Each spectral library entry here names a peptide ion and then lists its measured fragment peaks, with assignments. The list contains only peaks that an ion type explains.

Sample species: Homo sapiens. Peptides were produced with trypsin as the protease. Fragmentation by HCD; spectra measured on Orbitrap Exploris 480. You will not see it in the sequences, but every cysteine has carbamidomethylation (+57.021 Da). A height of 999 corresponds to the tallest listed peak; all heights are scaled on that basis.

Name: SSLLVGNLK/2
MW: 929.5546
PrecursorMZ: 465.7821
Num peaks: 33
129.101 211 y1-H2O
130.085 88 y1-NH3
147.076 380 a2
147.112 229 y1
157.060 90 b2-H2O
172.071 113 GN internal
173.127 170 SL-CO internal
175.070 309 b2
183.111 41 SL-H2O internal
185.164 93 LV-CO internal
199.179 264 LL-CO internal
201.122 137 SL internal
213.159 86 LV internal
227.174 137 LL internal
242.185 28 y2-H2O
260.195 172 y2
270.143 628 b3-H2O
271.139 313 VGN internal
285.154 68 GNL internal
288.154 234 b3
314.206 28 SLL internal
356.226 141 y3-H2O
357.211 67 y3-NH3
374.238 90 y3
384.222 179 LVGN internal
401.237 50 b4
414.232 94 y4-NH3
431.259 660 y4
513.302 45 y5-NH3
530.326 999 y5
626.386 31 y6-NH3
643.410 805 y6
756.493 231 y7
Reliability: very strong

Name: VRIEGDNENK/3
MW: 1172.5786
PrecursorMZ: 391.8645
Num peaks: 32
129.101 933 y1-H2O
130.085 206 y1-NH3
147.112 251 y1
173.055 67 GD internal
226.082 54 NE-H2O internal
230.076 47 DN internal
239.149 999 b2-NH3
244.092 108 NE internal
244.128 142 y2-NH3
256.175 815 b2
261.154 407 y2
270.191 58 RI internal
341.265 192 a3
369.259 288 b3
372.187 203 y3-H2O
390.195 86 y3
399.234 121 RIE internal
470.307 153 a4
487.211 107 y4-NH3
498.300 285 b4
504.236 184 y4
527.330 66 a5
528.758 44 y9-H2O++
537.311 87 b5-H2O
537.761 64 y9++
555.321 227 b5
602.242 59 y5-NH3
619.266 84 y5
652.334 81 b6-H2O
670.348 353 b6
676.289 144 y6
784.392 91 b7
Reliability: very strong

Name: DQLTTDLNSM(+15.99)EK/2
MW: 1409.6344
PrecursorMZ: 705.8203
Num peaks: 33
129.102 44 y1-H2O
130.086 21 y1-NH3
147.112 43 y1
187.144 30 LT-CO internal
215.137 61 LT internal
216.096 74 a2
226.080 92 b2-H2O
227.065 181 b2-NH3
244.091 999 b2
258.144 21 y2-H2O
340.150 19 b3-NH3
357.175 131 b3
359.188 23 y3-CH4SO
423.188 67 y3
440.215 22 b4-H2O
446.224 46 y4-CH4SO
458.223 37 b4
510.218 98 y4
560.263 49 y5-CH4SO
624.261 115 y5
673.346 81 y6-CH4SO
737.343 102 y6
788.376 90 y7-CH4SO
852.369 115 y7
889.420 172 y8-CH4SO
935.411 25 y8-H2O
953.420 198 y8
990.470 268 y9-CH4SO
1036.458 19 y9-H2O
1054.465 261 y9
1103.551 128 y10-CH4SO
1149.546 20 y10-H2O
1167.549 133 y10
Reliability: very strong

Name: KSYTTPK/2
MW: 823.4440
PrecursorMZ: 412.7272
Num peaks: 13
129.101 999 y1-H2O
130.086 82 y1-NH3
147.112 194 y1
199.107 90 b2-NH3
226.155 189 y2-H2O
244.164 933 y2
345.211 92 y3
404.214 225 prec-NH3++
446.258 88 y4
563.276 57 b5-H2O
581.289 67 b5
609.324 121 y5
696.351 713 y6
Reliability: very strong

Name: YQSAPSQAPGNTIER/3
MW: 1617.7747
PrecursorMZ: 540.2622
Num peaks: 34
127.086 52 PG-CO internal
136.075 330 imm Y
155.080 104 PG internal
167.080 49 PS-H2O internal
175.119 192 y1
185.091 51 PS internal
198.086 36 QS-H2O internal
216.097 45 QS internal
269.123 68 PGN internal
275.100 36 b2-NH3
287.133 35 y2-NH3
292.127 166 b2
295.138 108 PSQ-H2O internal
304.161 34 y2
313.146 100 PSQ internal
361.148 66 b3-H2O
370.170 31 PGNT internal
379.160 51 b3
384.186 72 QSAP internal
384.702 38 y7-H2O++
393.706 374 y7++
417.244 48 y3
432.184 176 b4-H2O
450.195 179 b4
518.288 67 y4
547.247 36 b5
616.268 96 b6-H2O
632.332 103 y5
634.279 32 b6
672.329 45 y6-NH3
689.353 362 y6
769.382 73 y7-NH3
786.405 999 y7
857.442 128 y8
Reliability: very strong

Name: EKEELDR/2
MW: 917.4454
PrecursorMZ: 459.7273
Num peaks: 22
112.087 29 imm R-NH3
158.092 62 y1-NH3
175.118 471 y1
240.133 403 b2-H2O
241.082 26 EE-H2O internal
258.143 38 b2
259.092 31 EE internal
273.118 63 y2-NH3
290.144 136 y2
369.174 140 b3-H2O
386.199 42 y3-NH3
386.693 61 y6-NH3++
387.188 73 b3
395.204 143 y6++
403.227 285 y3
450.722 284 prec-H2O++
498.217 42 b4-H2O
514.263 75 y4-H2O
532.269 473 y4
643.301 192 y5-H2O
661.311 999 y5
789.412 32 y6
Reliability: strong